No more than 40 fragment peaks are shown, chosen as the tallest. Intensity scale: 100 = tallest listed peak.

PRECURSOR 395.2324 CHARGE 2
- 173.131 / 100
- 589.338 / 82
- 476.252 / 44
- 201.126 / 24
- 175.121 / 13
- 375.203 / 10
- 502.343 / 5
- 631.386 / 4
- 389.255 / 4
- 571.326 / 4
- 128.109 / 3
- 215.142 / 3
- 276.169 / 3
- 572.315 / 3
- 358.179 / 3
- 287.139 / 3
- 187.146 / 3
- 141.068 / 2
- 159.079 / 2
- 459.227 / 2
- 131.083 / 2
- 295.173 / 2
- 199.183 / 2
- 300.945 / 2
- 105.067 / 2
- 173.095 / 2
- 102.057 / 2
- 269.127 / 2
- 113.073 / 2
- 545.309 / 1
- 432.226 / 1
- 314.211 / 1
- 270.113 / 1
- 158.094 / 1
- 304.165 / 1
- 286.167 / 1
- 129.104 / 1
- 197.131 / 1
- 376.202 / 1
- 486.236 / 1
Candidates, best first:
* SIITAER: 0.99
Elemental formula: C33H60N10O12
Calculated mass: 788.4392 Da
Backbone bonds with an ion: 5 of 6
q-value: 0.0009
Measured neutral mass: 788.450 Da
Ion assignments:
- 173.131 / 100 (a2+)
- 589.338 / 82 (y5+)
- 476.252 / 44 (y4+)
- 201.126 / 24 (b2+)
- 175.121 / 13 (y1+)
- 375.203 / 10 (y3+)
- 502.343 / 5 (unknown)
- 631.386 / 4 (unknown)
- 389.255 / 4 (unknown)
- 571.326 / 4 (y5-H2O+)
- 128.109 / 3 (unknown)
- 215.142 / 3 (int. IT)
- 276.169 / 3 (unknown)
- 572.315 / 3 (y5-NH3+)
- 358.179 / 3 (y3-NH3+)
- 287.139 / 3 (y2-NH3+)
- 187.146 / 3 (int. IT-CO)
- 141.068 / 2 (unknown)
- 159.079 / 2 (unknown)
- 459.227 / 2 (y4-NH3+)
- 131.083 / 2 (unknown)
- 295.173 / 2 (y5++)
- 199.183 / 2 (unknown)
- 300.945 / 2 (unknown)
- 105.067 / 2 (unknown)
- 173.095 / 2 (int. TA)
- 102.057 / 2 (imm(E))
- 269.127 / 2 (unknown)
- 113.073 / 2 (unknown)
- 545.309 / 1 (unknown)
- 432.226 / 1 (unknown)
- 314.211 / 1 (b3+)
- 270.113 / 1 (unknown)
- 158.094 / 1 (y1-NH3+)
- 304.165 / 1 (y2+)
- 286.167 / 1 (y5-H2O++)
- 129.104 / 1 (unknown)
- 197.131 / 1 (int. IT-H2O)
- 376.202 / 1 (unknown)
- 486.236 / 1 (unknown)

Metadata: Recorded for this sample: material: bacterial cells; medium: meat simulation medium; time: exponential growth phase. Peptides were generated by digestion with trypsin. Run on Q Exactive HF-X, fragmented with HCD.